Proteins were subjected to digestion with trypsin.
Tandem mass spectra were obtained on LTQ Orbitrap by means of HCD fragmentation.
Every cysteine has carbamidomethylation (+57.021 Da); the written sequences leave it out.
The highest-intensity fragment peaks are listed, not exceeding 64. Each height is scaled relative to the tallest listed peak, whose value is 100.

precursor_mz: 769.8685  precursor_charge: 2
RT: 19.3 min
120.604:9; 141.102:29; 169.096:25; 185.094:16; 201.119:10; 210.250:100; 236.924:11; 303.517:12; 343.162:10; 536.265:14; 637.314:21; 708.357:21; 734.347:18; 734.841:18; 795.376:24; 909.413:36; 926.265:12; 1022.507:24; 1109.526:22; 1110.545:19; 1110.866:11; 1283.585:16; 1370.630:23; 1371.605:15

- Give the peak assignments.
  909.413 is y9, 141.102 is a2, 169.096 is b2, 795.376 is y8, 1022.507 is y10, 1370.630 is y14, 1109.526 is y11, 708.357 is y7, 637.314 is y6, 734.347 is y15^2+, 1283.585 is y13, 536.265 is y5, 343.162 is b4

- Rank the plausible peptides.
  1. APSSSSLNSATSSQSK - 0.99

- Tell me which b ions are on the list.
  b2 and b4.